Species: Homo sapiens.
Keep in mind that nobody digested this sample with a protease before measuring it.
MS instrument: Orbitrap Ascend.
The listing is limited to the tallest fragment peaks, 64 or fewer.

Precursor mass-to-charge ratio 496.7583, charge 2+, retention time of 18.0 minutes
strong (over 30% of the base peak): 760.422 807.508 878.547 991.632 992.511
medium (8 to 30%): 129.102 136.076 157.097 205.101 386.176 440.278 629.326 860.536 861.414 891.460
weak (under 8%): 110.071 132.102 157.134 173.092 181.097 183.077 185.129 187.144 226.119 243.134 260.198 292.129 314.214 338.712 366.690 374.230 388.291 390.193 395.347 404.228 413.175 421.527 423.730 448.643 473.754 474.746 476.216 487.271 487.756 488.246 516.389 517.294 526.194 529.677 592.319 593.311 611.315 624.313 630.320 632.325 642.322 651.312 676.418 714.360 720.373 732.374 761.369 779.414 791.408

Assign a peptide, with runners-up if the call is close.
TMKDKQEL
Posterior probability: 99%
Competing matches: none

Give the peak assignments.
132.102  y1
205.101  a2
243.134  y2-H2O
366.690  b6²⁺
476.216  b4
487.756  prec-H2O²⁺
488.246  prec-NH3²⁺
517.294  y4
632.325  y5
714.360  b6-H2O
732.374  b6
760.422  y6
861.414  b7
891.460  y7
992.511  prec

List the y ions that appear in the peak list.
y1, y4, y5, y6 and y7.

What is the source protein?
Rab GTPase-binding effector protein 1 (RABEP1, Q15276), residues 574 to 581.

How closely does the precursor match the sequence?
The theoretical m/z is 496.7577, which gives an error of +1.2 ppm.

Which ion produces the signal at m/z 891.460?
m/z 891.460: y7, the last 7 residues (MKDKQEL), charge 1+.